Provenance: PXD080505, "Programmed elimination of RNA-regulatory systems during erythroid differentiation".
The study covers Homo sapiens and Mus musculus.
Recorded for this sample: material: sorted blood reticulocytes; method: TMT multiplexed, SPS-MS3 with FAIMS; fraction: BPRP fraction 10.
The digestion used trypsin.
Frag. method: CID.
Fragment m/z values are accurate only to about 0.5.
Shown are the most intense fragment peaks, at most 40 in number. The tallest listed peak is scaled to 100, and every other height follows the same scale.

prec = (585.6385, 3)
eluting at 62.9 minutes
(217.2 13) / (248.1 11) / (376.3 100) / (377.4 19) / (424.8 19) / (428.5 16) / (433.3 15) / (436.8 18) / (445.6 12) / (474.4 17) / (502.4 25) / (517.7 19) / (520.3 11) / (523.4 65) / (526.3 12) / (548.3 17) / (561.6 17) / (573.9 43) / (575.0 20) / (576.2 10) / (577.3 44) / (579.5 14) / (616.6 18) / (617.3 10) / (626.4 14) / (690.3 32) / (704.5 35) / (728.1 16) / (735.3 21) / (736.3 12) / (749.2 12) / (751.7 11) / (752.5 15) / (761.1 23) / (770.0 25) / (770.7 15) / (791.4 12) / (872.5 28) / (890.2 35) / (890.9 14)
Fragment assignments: 217.2 b2, 376.3 y1, 377.4 y1 isotope, 433.3 y5++, 436.8 b9-H2O++, 445.6 b9++, 502.4 b10++, 523.4 y2, 526.3 y7++, 617.3 b12++, 690.3 b13++, 704.5 b7 or y11-H2O++, 735.3 y4-NH3, 736.3 y4-NH3 isotope, 752.5 y4, 770.0 y12++, 791.4 b8, 872.5 b9-H2O, 890.2 b9
Proposed peptide: SELTDSASVLDNFK[TMT6plex]
Match confidence: very strong, 99%
Mods: a TMT 6/10/11-plex tag on K14; Elemental formula: C73[13C]4H124N17[15N]O28; Theoretical neutral mass: 1753.8937 Da; Error: -0.0 ppm; Bonds covered: 7 of 13; Stretches of unproven order: S1-E2, L3-A7, D11-N12